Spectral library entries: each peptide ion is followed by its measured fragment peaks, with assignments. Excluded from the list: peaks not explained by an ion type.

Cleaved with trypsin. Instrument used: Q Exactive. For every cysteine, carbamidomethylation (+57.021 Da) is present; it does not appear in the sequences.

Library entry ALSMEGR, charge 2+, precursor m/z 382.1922
60.045 2 immonium S
84.045 2 immonium E-H2O
86.097 83 immonium L/I
104.054 2 immonium M
112.088 3 immonium R-NH3
157.135 100 a2+
158.094 4 y1-NH3+
173.130 2 internal-LS-CO
175.120 9 y1+
185.130 24 b2+
191.086 7 internal-SM-CO
201.125 2 internal-LS
215.116 2 y2-NH3+
219.081 5 internal-SM
232.142 16 y2+
254.151 2 b3-H2O+
272.162 3 b3+
337.670 3 y6-H2O++
344.160 2 y3-NH3+
348.126 1 internal-SME
361.185 12 y3+
373.190 2 precursor-H2O++
492.226 11 y4+
561.246 2 y5-H2O+
562.235 2 y5-NH3+
579.259 85 y5+
692.346 2 y6+
Match confidence: very high, 99%

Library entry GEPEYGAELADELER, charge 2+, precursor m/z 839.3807
159.077 7 a2+
175.119 22 y1+
199.109 41 internal-EP-CO
227.103 100 internal-EP
390.168 33 internal-PEY
413.167 7 b4+
546.292 9 y4+
661.327 9 y5+
732.354 43 y6+
737.353 25 y13-H2O++
746.352 76 y13++
845.444 45 y7+
974.488 37 y8+
1045.528 28 y9+
1102.543 100 y10+
1265.607 93 y11+
1394.647 22 y12+
Match confidence: very high, 99%